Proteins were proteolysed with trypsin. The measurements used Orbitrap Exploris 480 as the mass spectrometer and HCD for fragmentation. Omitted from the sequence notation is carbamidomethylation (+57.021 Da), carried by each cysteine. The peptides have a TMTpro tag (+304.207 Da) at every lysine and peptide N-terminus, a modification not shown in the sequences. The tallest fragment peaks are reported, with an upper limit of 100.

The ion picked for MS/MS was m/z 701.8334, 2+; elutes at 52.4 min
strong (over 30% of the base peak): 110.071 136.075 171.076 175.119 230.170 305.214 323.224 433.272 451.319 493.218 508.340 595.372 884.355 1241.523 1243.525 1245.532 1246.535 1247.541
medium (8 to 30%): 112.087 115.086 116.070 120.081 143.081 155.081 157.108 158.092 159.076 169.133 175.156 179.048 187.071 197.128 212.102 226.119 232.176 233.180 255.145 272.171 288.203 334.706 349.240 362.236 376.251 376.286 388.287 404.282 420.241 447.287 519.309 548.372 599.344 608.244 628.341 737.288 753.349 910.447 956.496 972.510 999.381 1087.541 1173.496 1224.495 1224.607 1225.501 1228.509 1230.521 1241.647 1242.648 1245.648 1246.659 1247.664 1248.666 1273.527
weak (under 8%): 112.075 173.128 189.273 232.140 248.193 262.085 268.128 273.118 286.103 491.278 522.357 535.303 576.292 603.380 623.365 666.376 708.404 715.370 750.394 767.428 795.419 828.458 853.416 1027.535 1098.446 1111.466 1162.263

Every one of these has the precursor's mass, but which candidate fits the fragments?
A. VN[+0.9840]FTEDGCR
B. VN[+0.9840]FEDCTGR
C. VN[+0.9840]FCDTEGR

Answer: B
Match counts for b and y ions: 8 for A, 12 for B and 8 for C.

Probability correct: 0.99
Marked peaks:
ion	m/z
Imm-R-NH3	112.087
Imm-F	120.081
y1-H2O	157.108
y1-NH3	158.092
y1	175.119
y2	232.140
intact tag	305.214
a1	376.286
b1	404.282
y4	493.218
b2	519.309
y5	608.244
b3	666.376
y6	737.288
a4	767.428
b4	795.419
y7	884.355
b5	910.447
y8	999.381